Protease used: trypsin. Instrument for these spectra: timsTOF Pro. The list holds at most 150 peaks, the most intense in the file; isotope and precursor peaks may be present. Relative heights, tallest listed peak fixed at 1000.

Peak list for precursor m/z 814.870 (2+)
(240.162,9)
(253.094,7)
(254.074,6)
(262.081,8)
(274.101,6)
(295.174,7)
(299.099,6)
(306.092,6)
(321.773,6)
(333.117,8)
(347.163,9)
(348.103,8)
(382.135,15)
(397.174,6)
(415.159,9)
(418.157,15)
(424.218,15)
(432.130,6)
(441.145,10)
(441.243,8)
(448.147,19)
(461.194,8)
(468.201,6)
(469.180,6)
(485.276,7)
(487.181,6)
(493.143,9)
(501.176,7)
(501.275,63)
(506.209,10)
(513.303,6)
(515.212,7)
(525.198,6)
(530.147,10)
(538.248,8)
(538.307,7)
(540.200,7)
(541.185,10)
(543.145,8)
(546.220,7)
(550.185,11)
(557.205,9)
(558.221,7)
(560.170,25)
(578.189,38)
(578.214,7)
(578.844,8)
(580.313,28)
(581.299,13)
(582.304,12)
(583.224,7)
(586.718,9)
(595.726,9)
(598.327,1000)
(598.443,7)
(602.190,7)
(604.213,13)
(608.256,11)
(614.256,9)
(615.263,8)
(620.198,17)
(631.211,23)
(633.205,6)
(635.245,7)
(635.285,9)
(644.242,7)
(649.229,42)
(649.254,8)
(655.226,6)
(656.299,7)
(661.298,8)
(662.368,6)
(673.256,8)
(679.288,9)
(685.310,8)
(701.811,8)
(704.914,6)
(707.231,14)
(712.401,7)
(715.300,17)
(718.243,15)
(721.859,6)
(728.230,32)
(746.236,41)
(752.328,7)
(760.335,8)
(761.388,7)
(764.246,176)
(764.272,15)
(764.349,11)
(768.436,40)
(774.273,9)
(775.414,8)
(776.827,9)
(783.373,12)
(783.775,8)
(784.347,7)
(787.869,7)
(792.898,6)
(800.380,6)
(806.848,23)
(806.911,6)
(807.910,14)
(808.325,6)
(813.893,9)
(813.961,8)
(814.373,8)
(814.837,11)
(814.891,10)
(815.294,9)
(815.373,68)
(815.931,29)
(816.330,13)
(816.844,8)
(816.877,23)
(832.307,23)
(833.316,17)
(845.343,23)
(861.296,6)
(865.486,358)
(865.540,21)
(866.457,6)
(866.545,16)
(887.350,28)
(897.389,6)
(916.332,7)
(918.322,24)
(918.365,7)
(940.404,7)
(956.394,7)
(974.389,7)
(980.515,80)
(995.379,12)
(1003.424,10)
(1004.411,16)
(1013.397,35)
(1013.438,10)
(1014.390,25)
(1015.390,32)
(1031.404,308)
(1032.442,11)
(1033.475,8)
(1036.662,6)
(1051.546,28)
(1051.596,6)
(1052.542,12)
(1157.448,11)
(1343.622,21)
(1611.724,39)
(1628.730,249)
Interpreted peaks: 501.28 (y5), 598.33 (y6 +P), 768.44 (y8 +GI), 865.49 (y9 +P), 980.52 (y10 +D), 1051.55 (y11 +A), 418.16 (b5), 578.19 (b6 +C(+57.02)), 649.23 (b7 +A), 764.25 (b8 +D), 861.30 (b9 +P), 918.32 (b10 +G), 1031.40 (b11 +I), 580.31 (y6-H2O), 581.30 (y6-NH3), 299.10 (b4-H2O), 560.17 (b6-H2O), 631.21 (b7-H2O), 746.24 (b8-H2O), 1013.40 (b11-H2O), 1628.73 (precursor), 274.10 (GDT internal), 424.22 (PPGAT internal), 448.15 (DTC(+57.02)A internal), 1052.54 (y11+i)
Candidate sequences:
1. GSGDTC(+57.02)ADPGIPPGATR, almost certain, 99%
Monoisotopic mass: 1627.7260 Da; Protein match: C3/C5 convertase (LOC116064868, A0A8C9YEC5); Residues whose order the peaks leave open: G1-T5, P13-R17